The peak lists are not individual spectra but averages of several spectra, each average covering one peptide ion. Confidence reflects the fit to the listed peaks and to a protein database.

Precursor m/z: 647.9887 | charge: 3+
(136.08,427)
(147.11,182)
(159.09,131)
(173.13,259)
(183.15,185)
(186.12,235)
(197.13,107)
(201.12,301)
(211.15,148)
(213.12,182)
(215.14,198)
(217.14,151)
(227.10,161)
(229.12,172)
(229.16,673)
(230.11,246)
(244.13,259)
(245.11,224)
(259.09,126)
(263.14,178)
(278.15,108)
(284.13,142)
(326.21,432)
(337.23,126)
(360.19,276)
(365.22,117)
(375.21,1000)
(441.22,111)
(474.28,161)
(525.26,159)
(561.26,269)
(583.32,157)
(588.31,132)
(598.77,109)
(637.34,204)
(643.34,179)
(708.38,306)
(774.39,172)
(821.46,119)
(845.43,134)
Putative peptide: VEEGFSTLEELAYVPMK (99%)
Elemental formula: C88H136N18O29S | Bonds covered: 8 of 16 | Protein's organism: Escherichia coli | Order not shown by the fragments: V1-E2, E3-E10
Interpreted peaks: y3 (375.21), imm Y (136.08), y6 (708.38), a2 (201.12), internal-YVP (360.19), y5 (637.34), y1 (147.11), b2 (229.12), y4 (474.28), y10-NH3^2+ (588.31), y7 (821.46), y2 (278.15)

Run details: Sample: Escherichia coli. MS2 fragmentation method: HCD.